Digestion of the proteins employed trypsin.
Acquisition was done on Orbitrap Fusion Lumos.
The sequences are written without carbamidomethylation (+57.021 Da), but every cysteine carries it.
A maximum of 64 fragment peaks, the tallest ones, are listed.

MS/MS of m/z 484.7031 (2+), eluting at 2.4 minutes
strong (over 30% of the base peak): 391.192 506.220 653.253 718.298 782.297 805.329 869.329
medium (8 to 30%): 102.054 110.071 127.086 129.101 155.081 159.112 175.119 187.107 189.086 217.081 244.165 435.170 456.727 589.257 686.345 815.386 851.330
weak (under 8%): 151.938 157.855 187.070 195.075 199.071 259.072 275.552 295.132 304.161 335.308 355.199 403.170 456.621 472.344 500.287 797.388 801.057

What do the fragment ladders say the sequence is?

Precursor (2+) at m/z 484.7031: neutral mass 967.392 Da.

The y ions, taken from the C-terminus, build up from water plus a proton (19.018):
y1 175.119: +156.101 = R
y2 304.161: +129.042 = E
y3 391.192: +87.031 = S
y4 506.220: +115.028 = D
y5 653.253: +147.033 = M(+15.99)
y6 782.297: +129.044 = E
y7 869.329: +87.032 = S
Delta mass, final y ion to intact peptide (MH+): 99.07 = V

Record: peptide VSEM[+15.9949]DSER, matched; mass 967.392 Da, calculated.

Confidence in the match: 0.99
Explained peaks:
869.33  y7
805.33  y7-CH4SO
653.25  y5
506.22  y4
782.30  y6
718.30  y6-CH4SO
391.19  y3
159.11  a2
589.26  y5-CH4SO
175.12  y1
187.11  b2
217.08  int(SE)
189.09  int(SE-CO)
102.05  imm(E)
435.17  y7^2
199.07  int(SE-H2O)
304.16  y2
403.17  y7-CH4SO^2